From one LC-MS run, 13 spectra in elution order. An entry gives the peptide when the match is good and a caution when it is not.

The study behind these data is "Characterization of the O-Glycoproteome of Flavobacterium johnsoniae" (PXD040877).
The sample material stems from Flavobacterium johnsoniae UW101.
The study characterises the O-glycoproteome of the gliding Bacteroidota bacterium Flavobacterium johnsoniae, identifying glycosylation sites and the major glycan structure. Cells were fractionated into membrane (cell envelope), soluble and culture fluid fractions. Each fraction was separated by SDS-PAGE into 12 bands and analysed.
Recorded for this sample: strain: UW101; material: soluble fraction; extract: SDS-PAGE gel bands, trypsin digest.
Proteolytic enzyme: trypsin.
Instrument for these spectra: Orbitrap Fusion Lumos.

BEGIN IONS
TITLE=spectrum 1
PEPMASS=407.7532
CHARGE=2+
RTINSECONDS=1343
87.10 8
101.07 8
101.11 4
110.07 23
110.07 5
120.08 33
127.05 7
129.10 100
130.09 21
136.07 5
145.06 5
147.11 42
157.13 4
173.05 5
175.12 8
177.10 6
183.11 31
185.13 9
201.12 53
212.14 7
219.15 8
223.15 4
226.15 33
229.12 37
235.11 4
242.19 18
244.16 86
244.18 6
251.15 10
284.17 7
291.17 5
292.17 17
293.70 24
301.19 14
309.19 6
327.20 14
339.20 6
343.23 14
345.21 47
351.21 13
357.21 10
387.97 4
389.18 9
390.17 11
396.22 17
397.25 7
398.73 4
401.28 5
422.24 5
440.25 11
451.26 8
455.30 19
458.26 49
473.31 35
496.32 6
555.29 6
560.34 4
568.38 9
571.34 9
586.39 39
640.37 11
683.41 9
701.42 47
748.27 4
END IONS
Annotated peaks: {"147.11": "y1 +K", "244.16": "y2 +P", "345.21": "y3 +T", "473.31": "y4 +K", "586.39": "y5 +I", "293.70": "y5++", "701.42": "y6 +D", "351.21": "y6++", "229.12": "b2 +LD", "571.34": "b5 +IKT", "129.10": "y1-H2O", "130.09": "y1-NH3", "226.15": "y2-H2O", "327.20": "y3-H2O", "455.30": "y4-H2O", "568.38": "y5-H2O", "683.41": "y6-H2O", "201.12": "a2", "242.19": "IK internal", "343.23": "IKT internal", "357.21": "DIK internal", "458.26": "DIKT internal", "101.11": "immonium K"}
Plausible peptides:
1. LDIKTPK | 0.50
2. IDLKTPK | 0.50

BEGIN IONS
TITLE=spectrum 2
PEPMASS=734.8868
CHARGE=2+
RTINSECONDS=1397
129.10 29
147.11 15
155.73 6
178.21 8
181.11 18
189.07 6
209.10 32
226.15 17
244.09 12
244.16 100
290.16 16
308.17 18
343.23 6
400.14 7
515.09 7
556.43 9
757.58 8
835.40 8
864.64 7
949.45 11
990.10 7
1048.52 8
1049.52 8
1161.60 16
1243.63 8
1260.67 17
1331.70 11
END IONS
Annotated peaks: {"147.11": "y1 +K", "1048.52": "y9", "1161.60": "y10 +I", "1260.67": "y11 +V", "1331.70": "y12 +A", "209.10": "b2 +HA", "308.17": "b3 +V", "129.10": "y1-H2O", "290.16": "b3-H2O", "181.11": "a2", "1049.52": "y9 isotope"}
Plausible peptides:
1. HAVITSVDRDDLK | 0.90
Chemical formula: C62H105N19O22 | Cleavages seen: 5 of 12 | Species: Flavobacterium johnsoniae

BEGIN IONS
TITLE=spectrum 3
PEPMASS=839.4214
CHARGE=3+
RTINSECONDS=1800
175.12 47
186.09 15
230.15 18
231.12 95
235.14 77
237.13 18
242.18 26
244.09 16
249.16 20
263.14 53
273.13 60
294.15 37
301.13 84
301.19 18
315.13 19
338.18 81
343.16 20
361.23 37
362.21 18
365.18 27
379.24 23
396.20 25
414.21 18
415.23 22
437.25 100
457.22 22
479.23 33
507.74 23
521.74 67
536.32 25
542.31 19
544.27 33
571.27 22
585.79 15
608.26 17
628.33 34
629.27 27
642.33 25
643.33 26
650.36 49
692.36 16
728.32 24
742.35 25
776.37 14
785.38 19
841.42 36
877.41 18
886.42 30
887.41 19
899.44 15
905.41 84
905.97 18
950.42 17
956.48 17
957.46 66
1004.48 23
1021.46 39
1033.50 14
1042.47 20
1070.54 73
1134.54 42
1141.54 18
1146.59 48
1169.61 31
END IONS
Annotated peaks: {"294.15": "y2 +M[+15.9949]K", "365.18": "y3 +A", "479.23": "y4 +N", "608.26": "y5 +E", "950.42": "y8 +NEV", "1021.46": "y9 +A", "1134.54": "y10 +I", "242.18": "b2 +IK", "379.24": "b3 +H", "542.31": "b4 +Y", "1146.59": "b10", "642.33": "b11++ +H", "230.15": "y2-CH4SO", "301.19": "y3-CH4SO", "415.23": "y4-CH4SO", "544.27": "y5-CH4SO", "643.33": "y6-CH4SO", "886.42": "y8-CH4SO", "957.46": "y9-CH4SO", "1070.54": "y10-CH4SO", "1169.61": "y11-CH4SO", "361.23": "b3-H2O"}
Plausible peptides:
1. IKHYISAFGEHVIANEVENAM[+15.9949]K | 0.99
Chemical formula: C112H174N30O34S | Cleavages seen: 12 of 21 | Species: Flavobacterium johnsoniae

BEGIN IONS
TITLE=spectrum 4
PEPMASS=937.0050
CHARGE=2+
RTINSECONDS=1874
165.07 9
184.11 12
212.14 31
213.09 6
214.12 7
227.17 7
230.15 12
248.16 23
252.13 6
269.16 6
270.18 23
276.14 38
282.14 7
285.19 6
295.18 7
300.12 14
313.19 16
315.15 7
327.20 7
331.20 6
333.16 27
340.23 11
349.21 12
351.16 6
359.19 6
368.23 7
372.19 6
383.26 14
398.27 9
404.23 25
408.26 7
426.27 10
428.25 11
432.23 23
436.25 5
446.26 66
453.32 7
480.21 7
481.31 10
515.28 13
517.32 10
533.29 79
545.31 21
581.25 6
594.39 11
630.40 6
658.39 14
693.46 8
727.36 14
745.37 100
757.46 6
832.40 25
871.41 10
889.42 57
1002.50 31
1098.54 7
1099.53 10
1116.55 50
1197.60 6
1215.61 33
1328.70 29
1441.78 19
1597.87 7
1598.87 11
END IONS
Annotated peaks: {"248.16": "y2 +TK", "349.21": "y3 +T", "446.26": "y4 +P", "533.29": "y5 +S", "745.37": "y7 +PD", "832.40": "y8 +S", "889.42": "y9 +G", "1002.50": "y10 +L", "1116.55": "y11 +N", "1215.61": "y12 +V", "1328.70": "y13 +L", "1441.78": "y14 +L", "1597.87": "y16 +GV", "276.14": "b2 +M[+15.9949]K", "333.16": "b3 +G", "432.23": "b4 +V", "545.31": "b5 +L", "658.39": "b6 +L", "757.46": "b7 +V", "230.15": "y2-H2O", "331.20": "y3-H2O", "428.25": "y4-H2O", "515.28": "y5-H2O", "727.36": "y7-H2O", "871.41": "y9-H2O", "1098.54": "y11-H2O", "1099.53": "y11-NH3", "1197.60": "y12-H2O", "212.14": "b2-CH4SO", "269.16": "b3-CH4SO", "315.15": "b3-H2O", "368.23": "b4-CH4SO", "481.31": "b5-CH4SO", "594.39": "b6-CH4SO", "693.46": "b7-CH4SO", "404.23": "a4", "517.32": "a5", "630.40": "a6", "213.09": "PD internal", "214.12": "VN internal", "227.17": "LL internal", "270.18": "GVL internal", "285.19": "KGV internal", "300.12": "SPD internal", "327.20": "LVN internal", "372.19": "NLGS internal", "383.26": "GVLL internal", "398.27": "KGVL internal", "1598.87": "y16 isotope"}
Plausible peptides:
1. M[+15.9949]KGVLLVNLGSPDSPTTK | 0.99
Chemical formula: C81H141N21O27S | Cleavages seen: 14 of 17 | Species: Flavobacterium johnsoniae

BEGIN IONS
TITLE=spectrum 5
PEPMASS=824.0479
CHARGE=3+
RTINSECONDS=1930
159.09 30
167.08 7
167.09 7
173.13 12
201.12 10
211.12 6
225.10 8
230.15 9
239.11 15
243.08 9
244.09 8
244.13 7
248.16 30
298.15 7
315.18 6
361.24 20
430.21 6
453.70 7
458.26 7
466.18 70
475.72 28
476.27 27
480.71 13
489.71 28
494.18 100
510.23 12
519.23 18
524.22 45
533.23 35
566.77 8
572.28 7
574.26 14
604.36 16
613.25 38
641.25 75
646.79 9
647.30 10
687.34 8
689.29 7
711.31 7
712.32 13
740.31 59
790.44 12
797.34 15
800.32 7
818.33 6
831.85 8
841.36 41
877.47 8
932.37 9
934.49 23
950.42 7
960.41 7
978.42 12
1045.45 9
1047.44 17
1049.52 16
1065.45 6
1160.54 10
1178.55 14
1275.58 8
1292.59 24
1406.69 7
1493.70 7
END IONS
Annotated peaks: {"248.16": "y2 +TK", "361.24": "y3 +L", "476.27": "y4 +D", "604.36": "y5 +K", "790.44": "y6 +W", "877.47": "y7 +S", "934.49": "y8 +G", "1049.52": "y9 +D", "243.08": "b2 +[-17.0265]-QM", "494.18": "b5 +GGH", "641.25": "b6 +F", "740.31": "b7 +V", "841.36": "b8 +T", "978.42": "b9 +H", "489.71": "b9++", "1065.45": "b10 +S", "533.23": "b10++", "646.79": "b12++ +LN", "711.31": "b13++ +E", "797.34": "b15++ +DG", "230.15": "y2-H2O", "458.26": "y4-H2O", "1275.58": "y11-NH3", "960.41": "b9-H2O", "480.71": "b9-H2O++", "1047.44": "b10-H2O", "524.22": "b10-H2O++", "831.85": "b16-H2O++", "466.18": "a5", "613.25": "a6", "712.32": "a7", "950.42": "a9", "173.13": "VT-CO internal", "201.12": "VT internal", "211.12": "TH-CO internal", "225.10": "HS internal", "239.11": "TH internal", "244.09": "NE internal", "244.13": "KD internal", "315.18": "WK internal", "430.21": "WKD internal", "159.09": "immonium W", "647.30": "b12++ isotope"}
Plausible peptides:
1. [-17.0265]-QMGGHFVTHSLNEDGSWKDLTK | 0.99
Chemical formula: C108H160N30O35S | Cleavages seen: 16 of 21 | Species: Flavobacterium johnsoniae

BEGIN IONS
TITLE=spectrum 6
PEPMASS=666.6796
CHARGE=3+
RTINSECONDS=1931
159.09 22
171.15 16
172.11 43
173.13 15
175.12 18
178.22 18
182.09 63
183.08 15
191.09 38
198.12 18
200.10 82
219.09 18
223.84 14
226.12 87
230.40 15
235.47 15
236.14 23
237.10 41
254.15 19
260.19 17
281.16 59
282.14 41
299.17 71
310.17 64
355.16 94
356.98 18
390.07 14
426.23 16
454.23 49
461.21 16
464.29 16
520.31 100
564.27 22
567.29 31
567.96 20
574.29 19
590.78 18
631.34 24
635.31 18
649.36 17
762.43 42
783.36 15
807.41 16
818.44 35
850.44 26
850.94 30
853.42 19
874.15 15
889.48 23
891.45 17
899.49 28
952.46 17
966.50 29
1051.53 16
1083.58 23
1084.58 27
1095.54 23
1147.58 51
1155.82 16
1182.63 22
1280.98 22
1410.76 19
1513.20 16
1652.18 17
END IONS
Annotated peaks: {"310.17": "y2 +YK", "520.31": "y4 +PL", "649.36": "y5 +E", "762.43": "y6 +I", "899.49": "y7 +H", "1147.58": "y9 +TM[+15.9949]", "574.29": "y9++", "850.44": "y14++", "567.29": "y14+++", "200.10": "b2 +QA", "299.17": "b3 +V", "631.34": "y5-H2O", "1083.58": "y9-CH4SO", "1410.76": "y12-CH4SO", "818.44": "y14-CH4SO++", "182.09": "b2-H2O", "183.08": "b2-NH3", "281.16": "b3-H2O", "282.14": "b3-NH3", "635.31": "b6-H2O", "172.11": "a2", "198.12": "PQ-CO internal", "226.12": "PQ internal", "355.16": "PQE internal", "454.23": "VPQE internal", "850.94": "y14++ isotope", "1084.58": "y9-CH4SO isotope"}
Plausible peptides:
1. QAVPQEVVTM[+15.9949]HIEPLYK | 0.99
Chemical formula: C90H144N22O27S | Cleavages seen: 8 of 16 | Species: Flavobacterium johnsoniae

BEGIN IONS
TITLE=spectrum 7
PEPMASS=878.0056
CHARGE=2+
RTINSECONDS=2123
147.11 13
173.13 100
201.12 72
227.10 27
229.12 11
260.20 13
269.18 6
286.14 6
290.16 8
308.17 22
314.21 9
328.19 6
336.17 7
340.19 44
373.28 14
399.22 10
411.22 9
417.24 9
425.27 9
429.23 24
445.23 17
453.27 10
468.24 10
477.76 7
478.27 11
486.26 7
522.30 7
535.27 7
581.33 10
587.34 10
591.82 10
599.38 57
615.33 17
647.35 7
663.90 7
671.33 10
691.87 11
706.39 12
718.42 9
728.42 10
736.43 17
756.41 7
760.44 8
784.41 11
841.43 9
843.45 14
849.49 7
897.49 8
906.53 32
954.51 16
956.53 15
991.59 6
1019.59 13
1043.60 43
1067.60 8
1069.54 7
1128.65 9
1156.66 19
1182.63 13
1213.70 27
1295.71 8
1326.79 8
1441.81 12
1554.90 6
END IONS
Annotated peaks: {"147.11": "y1 +K", "260.20": "y2 +I", "373.28": "y3 +L", "599.38": "y5 +PE", "736.43": "y6 +H", "906.53": "y8 +GL", "1043.60": "y9 +H", "522.30": "y9++", "1213.70": "y11 +GI", "1326.79": "y12 +L", "663.90": "y12++", "1441.81": "y13 +D", "1554.90": "y14 +I", "201.12": "b2 +TV", "314.21": "b3 +I", "429.23": "b4 +D", "1019.59": "b10", "691.87": "b13++ +HPE", "718.42": "y6-H2O", "411.22": "b4-H2O", "581.33": "b6-H2O", "173.13": "a2", "991.59": "a10", "227.10": "PE internal", "229.12": "ID internal", "286.14": "DLG internal", "308.17": "GIH internal", "328.19": "VID internal", "340.19": "PEL internal", "399.22": "IDLG internal", "445.23": "HGLH internal", "453.27": "PELI internal"}
Plausible peptides:
1. TVIDLGIHGLHPELIK | 0.99
Chemical formula: C81H135N21O22 | Cleavages seen: 11 of 15 | Species: Flavobacterium johnsoniae

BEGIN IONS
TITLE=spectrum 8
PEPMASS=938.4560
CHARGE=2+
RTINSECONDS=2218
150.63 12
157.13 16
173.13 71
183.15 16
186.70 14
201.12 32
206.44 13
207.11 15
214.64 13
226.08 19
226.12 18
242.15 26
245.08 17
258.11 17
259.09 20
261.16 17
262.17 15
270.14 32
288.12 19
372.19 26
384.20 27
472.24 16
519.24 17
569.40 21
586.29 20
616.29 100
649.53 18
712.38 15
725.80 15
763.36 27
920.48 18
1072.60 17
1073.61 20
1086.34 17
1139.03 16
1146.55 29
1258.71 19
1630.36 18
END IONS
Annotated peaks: {"261.16": "y2 +NK", "519.24": "y4 +EE", "616.29": "y5 +P", "763.36": "y6 +F", "1146.55": "y9 +FVH", "201.12": "b2 +SL", "372.19": "y3-H2O", "270.14": "b3-H2O", "173.13": "a2", "259.09": "EE internal", "288.12": "SAE internal", "384.20": "FVH internal"}
Plausible peptides:
1. SLSAEEIFVHFPEENK | 0.90
Chemical formula: C85H126N20O28 | Cleavages seen: 6 of 15 | Species: Flavobacterium johnsoniae

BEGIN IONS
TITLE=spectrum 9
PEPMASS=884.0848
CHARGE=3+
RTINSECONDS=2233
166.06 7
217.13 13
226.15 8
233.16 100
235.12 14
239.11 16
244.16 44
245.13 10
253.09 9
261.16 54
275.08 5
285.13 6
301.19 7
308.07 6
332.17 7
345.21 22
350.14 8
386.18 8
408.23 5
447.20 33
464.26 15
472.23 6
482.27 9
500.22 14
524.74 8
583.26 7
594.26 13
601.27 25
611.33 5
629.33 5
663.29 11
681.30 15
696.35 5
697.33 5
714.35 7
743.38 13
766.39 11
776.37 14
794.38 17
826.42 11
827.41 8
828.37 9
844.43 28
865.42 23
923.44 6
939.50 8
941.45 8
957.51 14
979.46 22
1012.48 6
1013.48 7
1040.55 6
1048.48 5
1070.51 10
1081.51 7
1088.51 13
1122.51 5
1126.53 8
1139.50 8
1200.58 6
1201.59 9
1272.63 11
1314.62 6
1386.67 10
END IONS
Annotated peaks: {"244.16": "y2 +PK", "345.21": "y3 +T", "482.27": "y4 +H", "629.33": "y5 +F", "743.38": "y6 +N", "844.43": "y7 +T", "957.51": "y8 +I", "261.16": "b2 +FI", "408.23": "b3 +F", "1088.51": "b9", "1201.59": "b10 +I", "1272.63": "b11 +A", "1386.67": "b12 +N", "226.15": "y2-H2O", "464.26": "y4-H2O", "611.33": "y5-H2O", "826.42": "y7-H2O", "939.50": "y8-H2O", "1040.55": "y9-CH4SO", "1200.58": "y10-CH4SO", "1314.62": "y11-CH4SO", "681.30": "y11-NH3++", "1070.51": "b9-H2O", "233.16": "a2", "217.13": "FP-CO internal", "235.12": "PH internal", "239.11": "HT internal", "245.13": "FP internal", "253.09": "HD internal", "275.08": "NC[+57.0215] internal", "285.13": "FH internal", "308.07": "C[+57.0215]M[+15.9949] internal", "332.17": "PPH internal", "350.14": "PHD internal", "386.18": "FHT internal", "447.20": "PPHD internal", "500.22": "TNFH internal", "594.26": "PPHDF internal", "697.33": "PHDFSI internal"}
Plausible peptides:
1. FIFPPHDFSIANC[+57.0215]M[+15.9949]ITNFHTPK | 0.98
Chemical formula: C123H176N30O32S2 | Cleavages seen: 13 of 21 | Species: Flavobacterium johnsoniae

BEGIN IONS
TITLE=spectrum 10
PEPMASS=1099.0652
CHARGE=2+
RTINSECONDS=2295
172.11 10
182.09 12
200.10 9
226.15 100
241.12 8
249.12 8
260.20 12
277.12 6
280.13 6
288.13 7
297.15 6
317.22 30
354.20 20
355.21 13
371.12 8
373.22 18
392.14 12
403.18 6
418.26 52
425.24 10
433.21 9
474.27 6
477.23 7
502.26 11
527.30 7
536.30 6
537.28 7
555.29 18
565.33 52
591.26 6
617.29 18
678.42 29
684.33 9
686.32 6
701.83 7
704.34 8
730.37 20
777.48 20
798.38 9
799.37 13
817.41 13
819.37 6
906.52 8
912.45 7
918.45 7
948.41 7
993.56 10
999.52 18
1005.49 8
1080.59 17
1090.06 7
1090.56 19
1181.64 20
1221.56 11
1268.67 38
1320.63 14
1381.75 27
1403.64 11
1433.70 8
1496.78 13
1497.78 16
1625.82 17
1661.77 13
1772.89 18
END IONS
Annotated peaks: {"260.20": "y2 +IK", "317.22": "y3 +G", "418.26": "y4 +T", "565.33": "y5 +F", "678.42": "y6 +L", "777.48": "y7 +V", "906.52": "y8 +E", "993.56": "y9 +S", "1080.59": "y10 +S", "1181.64": "y11 +T", "1268.67": "y12 +S", "1381.75": "y13 +L", "1496.78": "y14 +D", "1625.82": "y15 +E", "1772.89": "y16 +F", "999.52": "y18++ +PK", "200.10": "b2 +QA", "297.15": "b3 +P", "182.09": "b2-H2O", "280.13": "b3-NH3", "555.29": "b5-NH3", "684.33": "b6-NH3", "798.38": "b7-H2O", "701.83": "b13-H2O++", "172.11": "a2", "1090.06": "parent-H2O++", "1090.56": "parent-NH3++", "226.15": "PK internal", "249.12": "FT internal", "277.12": "FE internal", "373.22": "PKF internal", "392.14": "FED internal", "403.18": "SSEV internal", "502.26": "PKFE internal", "617.29": "PKFED internal", "730.37": "PKFEDL internal", "1497.78": "y14 isotope"}
Plausible peptides:
1. QAPKFEDLSTSSEVLFTGIK | 0.99
Chemical formula: C99H157N23O33 | Cleavages seen: 17 of 19 | Species: Flavobacterium johnsoniae

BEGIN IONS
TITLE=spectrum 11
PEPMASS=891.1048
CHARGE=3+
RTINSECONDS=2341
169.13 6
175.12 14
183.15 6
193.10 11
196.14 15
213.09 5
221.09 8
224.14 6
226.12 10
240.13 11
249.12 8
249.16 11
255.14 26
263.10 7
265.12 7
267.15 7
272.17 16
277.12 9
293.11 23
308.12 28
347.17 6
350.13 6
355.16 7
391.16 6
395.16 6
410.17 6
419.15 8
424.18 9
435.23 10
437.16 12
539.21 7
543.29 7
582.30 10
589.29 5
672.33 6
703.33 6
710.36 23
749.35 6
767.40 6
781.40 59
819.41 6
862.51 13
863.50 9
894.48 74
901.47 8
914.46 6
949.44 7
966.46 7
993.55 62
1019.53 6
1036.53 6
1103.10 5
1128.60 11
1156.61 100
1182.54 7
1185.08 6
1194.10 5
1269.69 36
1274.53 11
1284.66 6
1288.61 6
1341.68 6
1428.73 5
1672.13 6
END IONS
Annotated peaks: {"175.12": "y1 +R", "272.17": "y2 +P", "435.23": "y3 +Y", "582.30": "y4 +F", "710.36": "y5 +Q", "781.40": "y6 +A", "894.48": "y7 +I", "993.55": "y8 +V", "1156.61": "y9 +Y", "1269.69": "y10 +L", "308.12": "b3 +SGY", "437.16": "b4 +E", "1274.53": "b11", "255.14": "y2-NH3", "347.17": "y5-NH3++", "419.15": "b4-H2O", "749.35": "b13-H2O++", "193.10": "GY-CO internal", "221.09": "GY internal", "249.12": "EF-CO internal", "265.12": "YE-CO internal", "277.12": "EF internal", "293.11": "YE internal", "350.13": "GYE internal", "424.18": "EFF internal"}
Plausible peptides:
1. SGYEFFEKDGNKLYVIAQFYPR | 0.99
Chemical formula: C127H179N29O35 | Cleavages seen: 13 of 21 | Species: Flavobacterium johnsoniae

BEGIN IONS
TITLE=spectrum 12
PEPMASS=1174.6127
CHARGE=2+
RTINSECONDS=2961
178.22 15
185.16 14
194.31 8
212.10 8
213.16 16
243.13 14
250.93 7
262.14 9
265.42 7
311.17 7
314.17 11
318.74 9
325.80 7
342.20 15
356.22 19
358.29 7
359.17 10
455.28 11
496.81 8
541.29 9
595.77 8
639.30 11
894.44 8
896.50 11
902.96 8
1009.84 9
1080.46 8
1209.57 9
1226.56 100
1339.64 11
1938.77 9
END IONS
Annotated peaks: {"262.14": "y2 +DK", "639.30": "y5 +TEF", "1226.56": "y10", "1339.64": "y11 +L", "213.16": "b2 +VL", "342.20": "b3 +E", "455.28": "b4 +L", "896.50": "b9", "185.16": "a2", "212.10": "PN internal", "243.13": "LE internal", "314.17": "LAE internal", "356.22": "LEL internal", "359.17": "PNF internal"}
Plausible peptides:
1. VLELLAEGALLPNFTQTEFDK | 0.90
Chemical formula: C108H170N24O34 | Cleavages seen: 8 of 20 | Species: Flavobacterium johnsoniae

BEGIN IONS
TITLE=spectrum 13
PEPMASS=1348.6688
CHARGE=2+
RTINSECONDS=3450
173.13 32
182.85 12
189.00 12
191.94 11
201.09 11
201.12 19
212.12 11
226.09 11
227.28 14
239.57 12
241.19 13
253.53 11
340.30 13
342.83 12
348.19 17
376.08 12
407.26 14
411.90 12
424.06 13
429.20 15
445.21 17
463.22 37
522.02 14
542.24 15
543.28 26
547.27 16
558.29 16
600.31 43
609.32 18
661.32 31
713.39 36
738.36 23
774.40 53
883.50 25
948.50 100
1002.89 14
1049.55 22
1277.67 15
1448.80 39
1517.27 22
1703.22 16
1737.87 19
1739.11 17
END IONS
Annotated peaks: {"407.26": "y3 +FIK", "609.32": "y5 +SD", "738.36": "y6 +E", "948.50": "y8 +PI", "1049.55": "y9 +T", "1277.67": "y11 +DL", "201.12": "b2 +SI", "348.19": "b3 +F", "463.22": "b4 +D", "445.21": "b4-H2O", "558.29": "b5-H2O", "173.13": "a2", "429.20": "DIAE internal", "542.24": "PIESD internal"}
Plausible peptides:
1. SIFDIAEALSGSDLDLTPIESDFIK | 0.90
Chemical formula: C121H190N26O43 | Cleavages seen: 9 of 24 | Species: Flavobacterium johnsoniae